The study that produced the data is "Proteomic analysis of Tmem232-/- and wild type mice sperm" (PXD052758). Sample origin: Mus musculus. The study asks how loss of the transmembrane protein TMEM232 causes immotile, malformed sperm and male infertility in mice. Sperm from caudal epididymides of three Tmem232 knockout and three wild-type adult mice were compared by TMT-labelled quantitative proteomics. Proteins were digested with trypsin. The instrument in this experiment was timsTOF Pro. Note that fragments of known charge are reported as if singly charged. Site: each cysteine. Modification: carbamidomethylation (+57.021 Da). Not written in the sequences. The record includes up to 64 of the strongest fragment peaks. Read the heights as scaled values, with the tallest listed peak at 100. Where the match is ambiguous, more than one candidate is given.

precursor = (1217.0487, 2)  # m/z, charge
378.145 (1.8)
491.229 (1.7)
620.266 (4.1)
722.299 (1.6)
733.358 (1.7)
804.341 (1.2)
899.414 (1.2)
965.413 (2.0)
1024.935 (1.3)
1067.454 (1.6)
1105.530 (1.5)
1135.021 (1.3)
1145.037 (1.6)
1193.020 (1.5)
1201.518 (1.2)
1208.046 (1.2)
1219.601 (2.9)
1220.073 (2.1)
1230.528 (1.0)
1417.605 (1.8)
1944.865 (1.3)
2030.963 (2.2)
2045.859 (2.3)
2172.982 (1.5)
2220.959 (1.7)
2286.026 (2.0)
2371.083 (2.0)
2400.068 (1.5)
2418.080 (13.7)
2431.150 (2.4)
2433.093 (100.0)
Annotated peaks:
| m/z | ion |
|---|---|
| 965.413 | y8 |
| 1417.605 | y12 |
| 1067.454 | y18 2+ |
| 804.341 | b7 |
| 899.414 | b8-H2O |
| 1208.046 | precursor-H2O 2+ |
| 2433.093 | precursor |
Plausible peptides:
* LVSSPCCIVTSTYGWTAN(deam)MER, more likely than not, 80%
Precursor neutral mass: 2432.083 Da